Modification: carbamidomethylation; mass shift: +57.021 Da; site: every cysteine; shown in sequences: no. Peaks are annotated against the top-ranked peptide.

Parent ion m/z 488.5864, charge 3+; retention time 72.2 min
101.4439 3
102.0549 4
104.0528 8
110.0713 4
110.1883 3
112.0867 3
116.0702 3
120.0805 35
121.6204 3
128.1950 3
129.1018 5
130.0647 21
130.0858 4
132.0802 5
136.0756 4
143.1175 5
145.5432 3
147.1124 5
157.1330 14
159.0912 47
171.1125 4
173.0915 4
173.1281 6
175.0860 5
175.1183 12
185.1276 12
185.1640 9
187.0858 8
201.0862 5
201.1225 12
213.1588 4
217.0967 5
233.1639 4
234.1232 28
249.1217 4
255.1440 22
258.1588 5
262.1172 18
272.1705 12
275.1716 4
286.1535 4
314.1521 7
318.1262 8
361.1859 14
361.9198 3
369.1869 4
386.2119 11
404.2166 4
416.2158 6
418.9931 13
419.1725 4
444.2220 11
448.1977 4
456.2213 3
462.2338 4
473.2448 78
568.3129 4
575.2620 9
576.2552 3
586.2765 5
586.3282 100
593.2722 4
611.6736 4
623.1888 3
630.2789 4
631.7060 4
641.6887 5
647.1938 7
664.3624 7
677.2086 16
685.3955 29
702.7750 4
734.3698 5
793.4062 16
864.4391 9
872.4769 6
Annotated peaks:
  175.12 y1
  272.17 y2
  386.21 y3
  473.24 y4
  586.33 y5
  685.40 y6
  262.12 b2
  361.19 b3
  462.23 b4
  593.27 b5
  255.14 y2-NH3
  369.19 y3-NH3
  456.22 y4-NH3
  568.31 y5-H2O
  444.22 b4-H2O
  575.26 b5-H2O
  234.12 a2
  173.13 internal VT-CO
  185.16 internal VI-CO
  201.12 internal VT
  213.16 internal VI
  258.16 internal WV-CO
  286.15 internal WV
  318.13 internal MW
  419.17 internal TMW
  104.05 immonium M
  112.09 immonium R-NH3
  120.08 immonium F
  159.09 immonium W
Candidate peptides:
1. NFVTMWVISNPR (confidence 0.99)
Chemical formula: C67H102N18O17S; Theoretical neutral mass: 1462.7391 Da; Precursor mass error: -1.2 ppm; Backbone bonds with an ion: 10 of 11

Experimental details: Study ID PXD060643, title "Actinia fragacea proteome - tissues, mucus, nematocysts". The sample was sourced from Actinia fragacea. Conditions of this sample: material: nematocysts; extract: SDT buffer protein extract, trypsin digest. Protease: trypsin. Spectrometer: Q Exactive HF.